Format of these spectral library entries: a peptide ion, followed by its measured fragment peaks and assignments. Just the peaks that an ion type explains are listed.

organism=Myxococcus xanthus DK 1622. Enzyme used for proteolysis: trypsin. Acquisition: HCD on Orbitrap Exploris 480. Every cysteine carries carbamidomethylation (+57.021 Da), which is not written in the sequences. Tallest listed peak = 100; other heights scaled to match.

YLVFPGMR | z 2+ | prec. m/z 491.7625
277.155/55 (b2);
363.178/3 (y3);
376.223/10 (b3);
443.205/11 (y4-NH3);
460.234/44 (y4);
607.302/51 (y5);
706.370/100 (y6);
819.454/14 (y7)
Confidence in the match: secure

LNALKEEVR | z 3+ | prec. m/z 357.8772
274.187/47 (y2);
299.172/16 (b3);
322.173/14 (y5-NH3++);
330.688/51 (y5++);
387.232/32 (y6++);
422.750/71 (y7++);
471.257/71 (y8-NH3++);
479.770/100 (y8++);
532.274/91 (y4);
660.368/83 (y5);
773.452/29 (y6)
Confidence in the match: secure

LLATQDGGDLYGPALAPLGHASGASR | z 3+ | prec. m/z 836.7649
298.211/15 (b3);
381.250/6 (b4-H2O);
399.263/9 (b4);
476.752/40 (y10++);
512.271/20 (y11++);
548.280/9 (y6);
652.856/23 (y14++);
681.368/47 (y15++);
685.335/9 (y7);
742.357/14 (y8);
762.902/26 (y16++);
819.447/14 (y17++);
871.418/7 (b9);
905.470/9 (y19++);
933.979/20 (y20++);
934.479/27 (y10-H2O);
952.496/100 (y10);
991.490/36 (y21++);
1023.531/37 (y11);
1047.014/11 (y22-NH3++);
1055.530/12 (y22++);
1106.056/15 (y23++);
1133.063/6 (y24-NH3++);
1136.622/9 (y12);
1141.567/19 (y24++);
1204.589/7 (b12);
1304.704/14 (y14);
1361.726/22 (y15);
1372.680/6 (b14);
1524.788/6 (y16)
Confidence in the match: secure